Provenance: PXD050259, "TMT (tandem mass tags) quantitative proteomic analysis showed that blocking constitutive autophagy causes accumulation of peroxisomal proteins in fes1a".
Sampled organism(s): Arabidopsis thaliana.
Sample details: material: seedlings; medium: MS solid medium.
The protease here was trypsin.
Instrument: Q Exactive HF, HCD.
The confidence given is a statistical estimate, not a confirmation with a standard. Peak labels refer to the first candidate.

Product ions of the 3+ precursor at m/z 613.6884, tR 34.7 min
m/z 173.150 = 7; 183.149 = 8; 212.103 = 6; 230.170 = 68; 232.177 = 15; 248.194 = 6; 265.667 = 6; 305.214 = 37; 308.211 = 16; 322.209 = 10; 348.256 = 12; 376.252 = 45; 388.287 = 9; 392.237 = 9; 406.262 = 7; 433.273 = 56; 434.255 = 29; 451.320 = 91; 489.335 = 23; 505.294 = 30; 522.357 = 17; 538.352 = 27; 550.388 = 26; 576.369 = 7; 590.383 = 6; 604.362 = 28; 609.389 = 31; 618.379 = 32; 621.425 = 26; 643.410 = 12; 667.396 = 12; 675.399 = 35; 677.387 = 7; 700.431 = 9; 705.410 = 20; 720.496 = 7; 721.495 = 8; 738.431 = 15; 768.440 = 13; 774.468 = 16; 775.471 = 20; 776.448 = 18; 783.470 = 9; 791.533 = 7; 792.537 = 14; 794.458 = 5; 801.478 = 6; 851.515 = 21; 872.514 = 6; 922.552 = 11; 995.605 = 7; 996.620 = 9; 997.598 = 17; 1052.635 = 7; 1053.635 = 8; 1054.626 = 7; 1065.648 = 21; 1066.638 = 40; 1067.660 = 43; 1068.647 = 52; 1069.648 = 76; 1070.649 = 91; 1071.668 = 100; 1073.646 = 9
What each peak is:
451.320 y_1
538.352 y_2
667.396 y_3
768.440 y_4
433.273 b_1
643.410 b_3
700.431 b_4
801.478 b_5
872.514 b_6
783.470 b_5-H2O
305.214 tag ion
Top candidate: (tmtpro)-QPIGTAAQTESK(tmtpro)
Estimated confidence: high, 99%
Modified residues: a TMTpro tag on the N-terminus and a TMTpro tag on K12; Molecular formula: C67[13C]14H137N17[15N]4O26; Calculated monoisotopic mass: 1838.0395 Da; Precursor mass error: +2.1 ppm; Cleavages seen: 9 of 11; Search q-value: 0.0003; Protein match: Probable aquaporin PIP1-5 (PIP1-5, Q8LAA6); Protein positions: 19-30; Protein's organism: Arabidopsis thaliana; Order not shown by the fragments: P2-I3, A7-Q8